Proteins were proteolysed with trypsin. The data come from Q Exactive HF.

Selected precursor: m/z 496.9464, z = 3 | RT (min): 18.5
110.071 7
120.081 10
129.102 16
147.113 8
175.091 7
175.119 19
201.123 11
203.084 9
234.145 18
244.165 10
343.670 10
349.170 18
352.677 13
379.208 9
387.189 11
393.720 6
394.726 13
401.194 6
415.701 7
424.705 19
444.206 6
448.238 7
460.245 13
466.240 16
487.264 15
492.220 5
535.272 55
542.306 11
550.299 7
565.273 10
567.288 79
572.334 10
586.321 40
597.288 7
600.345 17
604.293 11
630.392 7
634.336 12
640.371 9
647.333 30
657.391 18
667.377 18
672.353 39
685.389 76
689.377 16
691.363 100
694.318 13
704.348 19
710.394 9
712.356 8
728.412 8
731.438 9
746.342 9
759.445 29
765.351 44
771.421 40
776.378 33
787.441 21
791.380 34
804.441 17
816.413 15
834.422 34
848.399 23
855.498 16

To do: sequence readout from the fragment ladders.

Precursor record: m/z 496.9464 | charge 3+ | neutral mass 1487.817 Da.

y ladder, read from the C-terminal end, beginning with water plus a proton (19.018):
y1 147.113: +128.095 = K
y2 234.145: +87.032 = S
y3 349.170: +115.025 = D
y4 448.238: +99.068 = V
y5 535.272: +87.034 = S
y6 634.336: +99.064 = V
y7 691.363: +57.027 = G
y8 804.441: +113.078 = L/I
Between the last y ion and the whole peptide (MH+): 684.38 = a gap (residues unknown)

Reading the b ions from the N-terminus, with a proton (1.007) as the start:
b(n) 586.321: +585.314 = a gap (residues unknown)
b(n) 685.389: +99.068 = V
b(n) 855.498: +170.109 = a gap that fits A + V, or G + L/I (order open)

Together the steps give [585.314 Da]VLGVSVDSK, with each open stretch written as its mass. Mass does not tell L from I, so L stands for either.

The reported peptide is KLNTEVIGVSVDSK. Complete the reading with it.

585.314: KLNTE, 585.312 by calculation
Calculated mass 1487.820 Da; observed 1487.817 Da.

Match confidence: 0.99
Peak labels: y1-H2O at 129.10, y1 at 147.11, y3²⁺ at 175.09, y2 at 234.15, y3 at 349.17, y8-H2O²⁺ at 393.72, int(NTEV) at 444.21, y4 at 448.24, y5 at 535.27, b5 at 586.32, y6 at 634.34, a6 at 657.39, b6-H2O at 667.38, y13-NH3²⁺ at 672.35, b6 at 685.39, y7 at 691.36, y8 at 804.44, b8 at 855.50